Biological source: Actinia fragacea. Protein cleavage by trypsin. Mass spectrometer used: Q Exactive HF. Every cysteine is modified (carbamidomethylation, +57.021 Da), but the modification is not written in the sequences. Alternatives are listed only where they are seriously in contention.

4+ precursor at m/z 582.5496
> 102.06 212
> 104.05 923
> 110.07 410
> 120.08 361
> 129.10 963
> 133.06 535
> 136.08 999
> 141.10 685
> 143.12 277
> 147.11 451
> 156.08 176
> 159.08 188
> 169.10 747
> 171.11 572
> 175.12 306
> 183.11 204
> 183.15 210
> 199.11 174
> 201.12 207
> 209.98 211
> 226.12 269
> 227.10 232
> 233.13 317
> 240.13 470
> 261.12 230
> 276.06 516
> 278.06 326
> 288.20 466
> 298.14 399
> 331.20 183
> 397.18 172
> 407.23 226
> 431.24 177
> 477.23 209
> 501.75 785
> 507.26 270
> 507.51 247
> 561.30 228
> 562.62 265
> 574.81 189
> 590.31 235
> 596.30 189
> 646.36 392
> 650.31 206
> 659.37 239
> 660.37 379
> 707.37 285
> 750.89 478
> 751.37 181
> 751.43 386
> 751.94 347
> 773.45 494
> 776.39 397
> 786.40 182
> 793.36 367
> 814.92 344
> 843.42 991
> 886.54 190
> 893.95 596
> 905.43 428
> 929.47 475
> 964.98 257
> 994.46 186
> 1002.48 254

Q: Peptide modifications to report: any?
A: No, nothing to report.

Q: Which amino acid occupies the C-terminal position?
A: Arginine, written R.

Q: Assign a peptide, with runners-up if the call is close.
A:
1. IGMPAATGGASGAHFYRPPAELR (confidence 99%)

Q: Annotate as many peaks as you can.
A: 136.08 is immonium Y, 843.42 is y16++, 104.05 is immonium M, 893.95 is y17++, 171.11 is b2, 750.89 is y13++, 929.47 is y18++, 240.13 is int. PAA, 288.20 is y2, 110.07 is immonium H, 298.14 is int. PAE, 776.39 is parent+++, 120.08 is immonium F, 814.92 is y15++, 175.12 is y1, 707.37 is y12++, 143.12 is a2, 507.26 is y20++++, 562.62 is y16+++, 964.98 is y19++, 507.51 is y20++++ isotope, 102.06 is immonium E, 596.30 is y17+++, 574.81 is y9++, 786.40 is y14++